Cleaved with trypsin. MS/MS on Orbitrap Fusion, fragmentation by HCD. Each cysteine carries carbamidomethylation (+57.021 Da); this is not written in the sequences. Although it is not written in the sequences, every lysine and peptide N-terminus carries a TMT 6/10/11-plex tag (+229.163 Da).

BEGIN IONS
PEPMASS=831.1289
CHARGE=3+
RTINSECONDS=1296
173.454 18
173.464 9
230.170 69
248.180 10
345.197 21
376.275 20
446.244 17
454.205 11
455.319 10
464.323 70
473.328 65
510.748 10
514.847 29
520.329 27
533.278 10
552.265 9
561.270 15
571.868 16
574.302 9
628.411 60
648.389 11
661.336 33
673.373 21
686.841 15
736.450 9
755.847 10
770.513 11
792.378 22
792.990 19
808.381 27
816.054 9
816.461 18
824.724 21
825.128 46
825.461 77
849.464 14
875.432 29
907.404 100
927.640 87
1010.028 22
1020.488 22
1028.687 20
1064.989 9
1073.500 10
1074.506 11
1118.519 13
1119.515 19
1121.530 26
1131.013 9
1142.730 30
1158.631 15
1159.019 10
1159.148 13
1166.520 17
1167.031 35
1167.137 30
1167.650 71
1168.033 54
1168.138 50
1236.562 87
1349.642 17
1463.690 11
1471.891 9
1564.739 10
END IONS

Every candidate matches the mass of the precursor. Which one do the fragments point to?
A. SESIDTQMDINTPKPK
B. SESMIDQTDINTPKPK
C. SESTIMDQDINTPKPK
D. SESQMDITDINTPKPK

D, that is, SESQMDITDINTPKPK. b and y ions matched: 17 for A, 20 for B, 17 for C and 24 for D.

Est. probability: 99%
Fragment matches: y1 = 376.275; y2 = 473.328; y4 = 927.640; y4²⁺ = 464.323; y5 = 1028.687; y5²⁺ = 514.847; y6 = 1142.730; y6²⁺ = 571.868; y7²⁺ = 628.411; y9 = 1471.891; y9²⁺ = 736.450; y10²⁺ = 792.990; b2 = 446.244; b3 = 533.278; b4 = 661.336; b5 = 792.378; b6 = 907.404; b7 = 1020.488; b8 = 1121.530; b9 = 1236.562; b10 = 1349.642; b11 = 1463.690; b12 = 1564.739; b14²⁺ = 1010.028; y2-H2O = 455.319; parent-H2O³⁺ = 825.128; intact tag = 230.170; parent-H2O³⁺ iso1 = 825.461